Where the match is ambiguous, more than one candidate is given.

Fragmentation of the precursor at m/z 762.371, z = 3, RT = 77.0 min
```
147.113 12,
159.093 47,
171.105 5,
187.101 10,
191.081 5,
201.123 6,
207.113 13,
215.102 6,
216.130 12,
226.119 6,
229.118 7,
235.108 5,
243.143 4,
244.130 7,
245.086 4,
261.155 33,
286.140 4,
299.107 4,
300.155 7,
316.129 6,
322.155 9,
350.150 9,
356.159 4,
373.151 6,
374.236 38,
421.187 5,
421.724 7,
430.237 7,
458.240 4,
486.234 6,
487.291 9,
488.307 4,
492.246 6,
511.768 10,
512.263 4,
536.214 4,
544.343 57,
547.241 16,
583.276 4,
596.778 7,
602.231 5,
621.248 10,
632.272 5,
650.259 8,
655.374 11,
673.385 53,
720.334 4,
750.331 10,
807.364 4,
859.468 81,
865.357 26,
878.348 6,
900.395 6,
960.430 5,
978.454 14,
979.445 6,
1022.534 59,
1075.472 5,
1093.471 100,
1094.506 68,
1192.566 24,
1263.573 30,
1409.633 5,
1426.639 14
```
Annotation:
- y1, 147.113
- Imm-W, 159.093
- internal DI-CO, 201.123
- internal AY-CO, 207.113
- internal DV, 215.102
- internal DI, 229.118
- internal AY, 235.108
- y2-H2O, 243.143
- y2-NH3, 244.130
- y2, 261.155
- internal DVA, 286.140
- internal EGI, 300.155
- internal WE, 316.129
- internal YW-CO, 322.155
- internal YW, 350.150
- internal WEG, 373.151
- y3, 374.236
- internal AYW, 421.187
- y7-NH3++, 421.724
- y7++, 430.237
- internal WEGI, 486.234
- b4, 492.246
- y8++, 511.768
- internal YWEG, 536.214
- y5, 544.343
- b9++, 547.241
- b10++, 596.778
- y6-H2O, 655.374
- y6, 673.385
- b6, 750.331
- y7, 859.468
- b7, 865.357
- b8-H2O, 960.430
- b8, 978.454
- y8, 1022.534
- b9-H2O, 1075.472
- b9, 1093.471
- b11, 1263.573
- b12, 1426.639
First choice: SKFEEEDIDVAYWEGILNK
Confidence in the match: 99%
Modified residues: none | Molecular formula: C104H153N23O35 | Theoretical neutral mass: 2284.0899 Da | Bonds covered: 13 of 18 | From protein: Splicing factor Cactin (TGME49_244380, S8GPP8) | Protein positions: 331-349 | Organism: Toxoplasma gondii | Precursor neutral mass: 2284.091 Da | Order taken from the database: S1-E4, G15-I16

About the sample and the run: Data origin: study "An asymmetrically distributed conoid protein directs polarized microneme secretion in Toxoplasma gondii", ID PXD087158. The sample comes from Toxoplasma gondii ME49. Experimental condition: extract: streptavidin enrichment of biotinylated proteins, in-gel tryptic digest. The peptides come from proteins digested with trypsin.